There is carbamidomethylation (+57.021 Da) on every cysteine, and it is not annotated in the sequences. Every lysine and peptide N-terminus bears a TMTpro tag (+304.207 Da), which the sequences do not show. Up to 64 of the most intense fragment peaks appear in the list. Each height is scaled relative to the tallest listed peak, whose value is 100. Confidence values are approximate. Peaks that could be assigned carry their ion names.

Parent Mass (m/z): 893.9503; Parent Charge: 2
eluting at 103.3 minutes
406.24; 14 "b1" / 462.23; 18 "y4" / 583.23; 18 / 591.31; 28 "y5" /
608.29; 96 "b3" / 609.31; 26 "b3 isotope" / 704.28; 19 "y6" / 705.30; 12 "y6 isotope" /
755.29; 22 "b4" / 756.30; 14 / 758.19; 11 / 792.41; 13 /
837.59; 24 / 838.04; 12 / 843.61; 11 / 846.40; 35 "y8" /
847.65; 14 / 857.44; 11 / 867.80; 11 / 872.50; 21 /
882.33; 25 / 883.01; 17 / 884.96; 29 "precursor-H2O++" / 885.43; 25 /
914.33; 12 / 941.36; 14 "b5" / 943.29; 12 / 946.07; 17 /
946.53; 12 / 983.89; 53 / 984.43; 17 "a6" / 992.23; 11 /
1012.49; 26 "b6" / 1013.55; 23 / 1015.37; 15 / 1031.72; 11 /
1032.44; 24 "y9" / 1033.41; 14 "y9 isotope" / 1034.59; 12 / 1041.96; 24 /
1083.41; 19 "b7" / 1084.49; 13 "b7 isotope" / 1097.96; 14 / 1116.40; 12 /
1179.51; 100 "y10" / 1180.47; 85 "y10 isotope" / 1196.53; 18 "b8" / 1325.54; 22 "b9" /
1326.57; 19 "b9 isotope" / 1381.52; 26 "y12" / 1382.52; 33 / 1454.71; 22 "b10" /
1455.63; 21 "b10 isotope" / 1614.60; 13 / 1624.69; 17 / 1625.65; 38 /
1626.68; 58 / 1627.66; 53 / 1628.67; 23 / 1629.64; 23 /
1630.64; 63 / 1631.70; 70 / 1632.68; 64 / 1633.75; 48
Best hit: TSDFWAALEEASR
ID confidence: 0.99
Modifications: only the fixed ones; Molecular formula: C73[13C]7H120N18[15N]2O26; Calculated monoisotopic mass: 1785.8858 Da; Mass error: +0.1 ppm; Explained intensity: 43%; Bonds covered: 9 of 12; Precursor neutral mass: 1785.886 Da; Order taken from the database: S2-D3, A11-R13

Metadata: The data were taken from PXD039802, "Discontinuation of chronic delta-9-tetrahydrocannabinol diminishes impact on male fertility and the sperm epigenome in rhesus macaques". The sample is from Macaca mulatta. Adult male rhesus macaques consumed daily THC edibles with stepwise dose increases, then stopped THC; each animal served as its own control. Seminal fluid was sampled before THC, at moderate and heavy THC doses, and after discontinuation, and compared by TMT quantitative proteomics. Digestion was done with trypsin. Instrument | Orbitrap Fusion. Low-resolution MS/MS; allow 0.5 m/z on fragment masses.